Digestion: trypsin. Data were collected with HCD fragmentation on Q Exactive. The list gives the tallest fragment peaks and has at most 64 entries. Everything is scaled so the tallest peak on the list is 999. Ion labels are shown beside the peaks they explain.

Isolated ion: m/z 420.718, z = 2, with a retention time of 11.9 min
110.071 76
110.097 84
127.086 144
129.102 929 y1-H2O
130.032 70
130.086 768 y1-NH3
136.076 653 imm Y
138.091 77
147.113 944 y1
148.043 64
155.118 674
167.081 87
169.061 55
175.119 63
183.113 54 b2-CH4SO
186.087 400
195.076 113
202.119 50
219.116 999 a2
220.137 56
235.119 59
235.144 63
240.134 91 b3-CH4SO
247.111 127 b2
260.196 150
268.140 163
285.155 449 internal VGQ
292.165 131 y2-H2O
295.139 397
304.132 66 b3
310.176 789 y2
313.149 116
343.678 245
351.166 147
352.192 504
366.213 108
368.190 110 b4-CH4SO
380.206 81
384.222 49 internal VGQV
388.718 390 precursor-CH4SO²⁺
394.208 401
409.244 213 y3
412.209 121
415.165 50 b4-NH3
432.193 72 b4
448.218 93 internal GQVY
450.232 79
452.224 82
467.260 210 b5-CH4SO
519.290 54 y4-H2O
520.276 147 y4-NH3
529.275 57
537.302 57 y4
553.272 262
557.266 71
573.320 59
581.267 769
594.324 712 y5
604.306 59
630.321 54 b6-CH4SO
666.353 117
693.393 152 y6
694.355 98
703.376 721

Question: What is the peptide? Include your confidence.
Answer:
1. M[+15.9949]VGQVYK, probability 0.99

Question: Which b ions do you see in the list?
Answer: b2, b3 and b4.

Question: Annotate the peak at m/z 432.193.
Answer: m/z 432.193 = b4; the first 4 residues (MVGQ), charge 1+.

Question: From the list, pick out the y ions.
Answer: y1, y2, y3, y4, y5 and y6.

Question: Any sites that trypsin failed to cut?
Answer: Zero missed sites.